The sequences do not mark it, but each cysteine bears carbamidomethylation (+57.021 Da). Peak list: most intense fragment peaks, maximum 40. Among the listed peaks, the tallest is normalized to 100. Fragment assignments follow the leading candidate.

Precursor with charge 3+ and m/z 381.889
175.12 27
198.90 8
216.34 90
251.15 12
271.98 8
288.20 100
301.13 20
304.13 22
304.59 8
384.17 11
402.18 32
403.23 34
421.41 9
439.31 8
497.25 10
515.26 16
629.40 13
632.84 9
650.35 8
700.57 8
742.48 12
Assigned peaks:
175.12: y1
288.20: y2
403.23: y3
629.40: y5
742.48: y6
402.18: b3
515.26: b4
384.17: b3-H2O
497.25: b4-H2O
251.15: internal HI
301.13: internal YH
Top hit: TYHILIDLR (99%)
Protein match: Tumor-associated calcium signal transducer 2 (TACSTD2, F1MSN2) | Organism: Bos taurus | Precursor neutral mass: 1142.645 Da

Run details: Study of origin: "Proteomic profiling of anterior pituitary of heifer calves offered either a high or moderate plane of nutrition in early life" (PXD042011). Biological source: Bos taurus. The study asks how an enhanced plane of nutrition in early life affects the anterior pituitary proteome of heifer calves. Calves were fed a high or moderate plane of nutrition from 3 to 21 weeks of age. Anterior pituitary tissue was then harvested for label-free proteomics. Recorded for this sample: material: anterior pituitary; time: 21 weeks of age. The proteins were cleaved with trypsin. Mass spectrometer Q Exactive HF, fragmentation HCD.